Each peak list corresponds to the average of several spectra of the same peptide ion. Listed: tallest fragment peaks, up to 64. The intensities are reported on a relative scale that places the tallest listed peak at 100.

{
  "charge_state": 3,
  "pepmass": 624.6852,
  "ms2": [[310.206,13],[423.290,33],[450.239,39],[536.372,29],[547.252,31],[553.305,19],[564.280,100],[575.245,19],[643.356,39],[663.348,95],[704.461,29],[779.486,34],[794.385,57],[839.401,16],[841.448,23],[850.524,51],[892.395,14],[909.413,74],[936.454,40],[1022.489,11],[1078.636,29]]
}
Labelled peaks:
310.206	int(PLV)
423.290	b4
450.239	y4
536.372	b5
547.252	y5-17
564.280	y5
663.348	y6
704.461	b7-18
779.486	b8
794.385	y7
850.524	b9
909.413	y8
1022.489	y9
1078.636	b11
Proposed sequence: IPLVLSVGALDMVNFGAR
Match confidence: high
Modified residues: none
Formula: C85H142N22O23S
Bond coverage: 9 of 17
Order taken from the database: I1-V4, S6-G8, F15-R18

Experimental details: Sample source (organism): Zea mays. Acquired with CID fragmentation.